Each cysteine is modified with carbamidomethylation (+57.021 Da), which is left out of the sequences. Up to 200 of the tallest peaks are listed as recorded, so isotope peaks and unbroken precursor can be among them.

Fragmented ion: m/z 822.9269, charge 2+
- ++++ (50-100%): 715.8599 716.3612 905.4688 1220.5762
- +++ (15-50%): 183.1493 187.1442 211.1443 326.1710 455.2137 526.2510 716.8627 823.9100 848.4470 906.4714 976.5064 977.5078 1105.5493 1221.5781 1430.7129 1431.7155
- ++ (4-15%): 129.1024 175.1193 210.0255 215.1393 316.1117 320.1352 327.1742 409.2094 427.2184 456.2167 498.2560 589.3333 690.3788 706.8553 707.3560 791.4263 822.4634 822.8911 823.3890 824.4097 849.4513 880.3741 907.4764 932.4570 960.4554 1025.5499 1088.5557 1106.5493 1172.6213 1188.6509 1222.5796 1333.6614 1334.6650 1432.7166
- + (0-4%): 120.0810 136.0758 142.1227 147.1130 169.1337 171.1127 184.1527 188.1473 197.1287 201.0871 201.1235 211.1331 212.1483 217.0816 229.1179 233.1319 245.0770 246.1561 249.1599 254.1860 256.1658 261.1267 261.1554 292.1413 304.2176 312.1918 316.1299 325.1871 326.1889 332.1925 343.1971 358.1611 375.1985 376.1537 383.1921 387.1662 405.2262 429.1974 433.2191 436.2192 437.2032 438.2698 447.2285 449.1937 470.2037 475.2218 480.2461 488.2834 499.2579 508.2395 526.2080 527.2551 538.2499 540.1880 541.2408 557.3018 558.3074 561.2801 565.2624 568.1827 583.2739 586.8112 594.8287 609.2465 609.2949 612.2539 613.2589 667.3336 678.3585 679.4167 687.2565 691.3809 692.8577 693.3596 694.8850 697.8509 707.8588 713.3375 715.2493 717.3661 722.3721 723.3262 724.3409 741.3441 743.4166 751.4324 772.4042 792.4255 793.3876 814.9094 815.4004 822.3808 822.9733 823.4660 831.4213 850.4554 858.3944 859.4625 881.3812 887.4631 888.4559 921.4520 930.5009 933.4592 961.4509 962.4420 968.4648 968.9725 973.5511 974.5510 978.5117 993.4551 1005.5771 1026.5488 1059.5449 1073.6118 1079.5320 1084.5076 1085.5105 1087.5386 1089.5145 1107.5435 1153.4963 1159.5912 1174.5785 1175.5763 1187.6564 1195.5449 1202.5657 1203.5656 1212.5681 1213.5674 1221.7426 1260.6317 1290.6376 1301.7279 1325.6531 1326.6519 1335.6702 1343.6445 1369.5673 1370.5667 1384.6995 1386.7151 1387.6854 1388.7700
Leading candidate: TIPLDEAGGTTTLT[Formyl]AR [high]
Chemical formula: C69H117N19O27
Precursor mass error: +1.6 ppm
Backbone bonds with an ion: 15 of 15
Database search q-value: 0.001
Species: Synechocystis sp.
Observed mass: 1643.839 Da
Order not fixed by the main ion series: none
Annotated peaks: y1 (175.1193), IP-CO internal (183.1493), IP-CO internal isotope (184.1527), a2 (187.1442), a2 isotope (188.1473), b2-H2O (197.1287), EA internal (201.0871), LD-CO internal (201.1235), IP internal (211.1443), IP internal isotope (212.1483), b2 (215.1393), DE-CO internal (217.0816), LD internal (229.1179), DE internal (245.0770), y2 (246.1561), b3 (312.1918), DEA internal (316.1117), PLD internal (326.1710), PLD internal isotope (327.1742), LDE internal (358.1611), y3 (375.1985), LDEA internal (429.1974), PLDE internal (455.2137), PLDE internal isotope (456.2167), y10-NH3++ (480.2461), y4 (488.2834), PLDEA internal (526.2510), PLDEA internal isotope (527.2551), PLDEAG internal (583.2739), y5 (589.3333), y13++ (667.3336), y6 (690.3788), y6 isotope (691.3809), y14-H2O++ (706.8553), y14-H2O++ isotope (707.3560), y14-H2O++ 2nd isotope (707.8588), y14++ (715.8599), y14++ isotope (716.3612), y14++ 2nd isotope (716.8627), y14++ 3rd isotope (717.3661), b7-H2O (722.3721), y15++ (772.4042), y7 (791.4263), y7 isotope (792.4255), y8-NH3 (831.4213), y8 (848.4470), y8 isotope (849.4513), y8 2nd isotope (850.4554), y9-H2O (887.4631), y9 (905.4688), y9 isotope (906.4714), y9 2nd isotope (907.4764), y10 (976.5064), y10 isotope (977.5078), y10 2nd isotope (978.5117), y11-H2O (1087.5386), y11 (1105.5493), y11 isotope (1106.5493), y11 2nd isotope (1107.5435), y12-H2O (1202.5657), y12-H2O isotope (1203.5656), y12 (1220.5762), y12 isotope (1221.5781), y12 2nd isotope (1222.5796), y13 (1333.6614), y13 isotope (1334.6650), y13 2nd isotope (1335.6702), y14 (1430.7129), y14 isotope (1431.7155), y14 2nd isotope (1432.7166)

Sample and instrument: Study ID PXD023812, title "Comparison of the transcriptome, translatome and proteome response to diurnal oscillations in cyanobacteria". The biological material was derived from Synechocystis sp. PCC 6803 substr. GT-I. The study asks why oscillating transcription under day-night cycles does not translate into oscillating protein levels in cyanobacteria. Synechocystis sp. PCC 6803 was grown in a turbidostat photobioreactor under an artificial sinusoidal day-night light regime and sampled at five diurnal time points in duplicate. The runs are the shotgun proteomics layer of a transcriptome, translatome and proteome comparison. Conditions of this sample: strain: PCC 6803 substrain GT-I; material: cells; medium: BG-11; setting: turbidostat photobioreactor, artificial day-night light regime, 7% CO2. Proteolysis was carried out with trypsin. Note that the data were acquired on Q Exactive HF with HCD fragmentation.